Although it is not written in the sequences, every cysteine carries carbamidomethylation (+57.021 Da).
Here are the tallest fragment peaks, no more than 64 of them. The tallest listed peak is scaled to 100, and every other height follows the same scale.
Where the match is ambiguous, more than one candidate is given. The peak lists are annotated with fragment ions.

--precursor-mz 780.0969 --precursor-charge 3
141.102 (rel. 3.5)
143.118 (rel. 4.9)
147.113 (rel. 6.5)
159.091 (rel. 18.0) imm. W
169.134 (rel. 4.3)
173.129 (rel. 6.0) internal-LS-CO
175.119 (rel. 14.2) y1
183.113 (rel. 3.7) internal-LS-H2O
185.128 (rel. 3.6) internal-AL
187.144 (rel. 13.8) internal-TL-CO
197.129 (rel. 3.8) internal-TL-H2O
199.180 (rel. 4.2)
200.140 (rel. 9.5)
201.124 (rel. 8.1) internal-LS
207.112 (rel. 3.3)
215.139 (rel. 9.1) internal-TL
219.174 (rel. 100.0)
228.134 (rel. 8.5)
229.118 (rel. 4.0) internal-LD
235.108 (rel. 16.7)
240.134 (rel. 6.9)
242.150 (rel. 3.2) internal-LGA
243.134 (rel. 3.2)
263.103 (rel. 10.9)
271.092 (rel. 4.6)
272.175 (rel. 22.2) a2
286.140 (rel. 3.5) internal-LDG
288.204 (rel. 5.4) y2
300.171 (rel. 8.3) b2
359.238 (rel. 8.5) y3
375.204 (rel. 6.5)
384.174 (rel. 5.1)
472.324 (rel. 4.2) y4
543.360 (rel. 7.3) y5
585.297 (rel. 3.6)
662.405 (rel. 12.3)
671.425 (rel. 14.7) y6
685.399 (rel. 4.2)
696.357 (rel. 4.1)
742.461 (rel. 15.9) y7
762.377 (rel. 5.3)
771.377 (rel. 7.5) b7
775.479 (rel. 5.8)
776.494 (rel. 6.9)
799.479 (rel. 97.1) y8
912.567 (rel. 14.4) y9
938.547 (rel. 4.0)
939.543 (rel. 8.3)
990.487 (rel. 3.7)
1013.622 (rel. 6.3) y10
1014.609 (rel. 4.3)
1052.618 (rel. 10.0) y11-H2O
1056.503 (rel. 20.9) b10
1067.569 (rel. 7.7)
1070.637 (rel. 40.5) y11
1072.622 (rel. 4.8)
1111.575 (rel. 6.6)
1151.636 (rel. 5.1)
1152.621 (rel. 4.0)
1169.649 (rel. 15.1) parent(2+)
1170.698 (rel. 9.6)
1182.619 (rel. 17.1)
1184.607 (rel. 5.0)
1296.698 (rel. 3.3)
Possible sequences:
1. WLSSPEALDGIVGTLGAQALALR, probability 99%
Modified residues: none | Molecular formula: C105H172N28O32 | Mass error: -0.2 ppm | Explained intensity: 55% | Bonds covered: 14 of 22 | Stretches of unproven order: W1-L2, S3-A7, L8-G10, I11-V12
Likely interfering peptide: DFLDEYIFLAVGR, charge 2, m/z 779.40; its peaks: b2 (263.103), y6 (662.405), y7 (775.479), y8 (938.547), y10 (1182.619)

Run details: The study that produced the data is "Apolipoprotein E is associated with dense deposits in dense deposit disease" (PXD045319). Taxonomy: Homo sapiens. FFPE kidney sections; glomeruli laser-microdissected, heat-extracted in Tris/zwittergent, reduced (TCEP), alkylated, trypsin/LysC digested; nanoLC C18 80-min gradient, DDA on Orbitrap Exploris 480 or Q Exactive HF. Sample conditions: material: laser-microdissected glomeruli (FFPE kidney biopsy); clinical group: dense deposit disease. Peptides were generated by digestion with trypsin.